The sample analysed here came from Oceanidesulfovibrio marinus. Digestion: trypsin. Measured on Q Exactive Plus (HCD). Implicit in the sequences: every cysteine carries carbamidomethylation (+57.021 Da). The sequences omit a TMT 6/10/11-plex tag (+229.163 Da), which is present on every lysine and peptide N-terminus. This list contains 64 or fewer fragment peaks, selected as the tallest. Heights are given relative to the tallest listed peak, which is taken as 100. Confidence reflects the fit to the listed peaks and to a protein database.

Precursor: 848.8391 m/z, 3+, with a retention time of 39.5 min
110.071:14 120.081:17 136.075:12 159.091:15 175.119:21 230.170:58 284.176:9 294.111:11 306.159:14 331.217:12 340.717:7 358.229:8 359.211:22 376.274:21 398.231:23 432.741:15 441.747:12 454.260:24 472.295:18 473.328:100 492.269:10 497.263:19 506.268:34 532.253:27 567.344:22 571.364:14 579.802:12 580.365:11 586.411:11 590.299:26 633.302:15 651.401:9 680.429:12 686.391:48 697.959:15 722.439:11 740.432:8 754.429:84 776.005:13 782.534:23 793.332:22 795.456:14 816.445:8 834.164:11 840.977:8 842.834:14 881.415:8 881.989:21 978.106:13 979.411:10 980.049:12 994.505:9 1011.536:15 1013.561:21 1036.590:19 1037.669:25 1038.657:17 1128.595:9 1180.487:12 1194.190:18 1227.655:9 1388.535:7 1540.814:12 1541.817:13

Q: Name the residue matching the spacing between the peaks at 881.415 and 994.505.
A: Taking the difference yields 113.090, in agreement with leucine or isoleucine (L/I), residue mass 113.084.

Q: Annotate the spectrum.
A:
mz,ion
376.274,y1 +K
473.328,y2 +P
586.411,y3 +I
782.534,y5 +PV
697.959,y9++
776.005,y11++ +GV
978.106,y15++
331.217,b1 +T
590.299,b4 +SGD
881.415,b7 +GYA
994.505,b8 +I
754.429,b11++ +GVK
881.989,b14++ +PGT
980.049,b16++ +PV
1036.590,b17++ +I
842.834,precursor-H2O+++
136.075,imm. Y
230.170,tag ion

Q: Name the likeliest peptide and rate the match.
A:
  TSGDGYAIGVKPGTPVIPK 0.99

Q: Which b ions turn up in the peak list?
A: b1, b4, b7, b8, b11, b14, b16 and b17.

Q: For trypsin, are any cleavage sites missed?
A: No missed cleavages.

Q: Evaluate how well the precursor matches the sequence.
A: Against the calculated m/z of 848.8383, the error is +0.9 ppm.

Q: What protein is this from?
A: 3-phosphoshikimate 1-carboxyvinyltransferase (E8L03_09665, A0ABX6NGL2), residues 323 to 341 (shared; other genes: 1).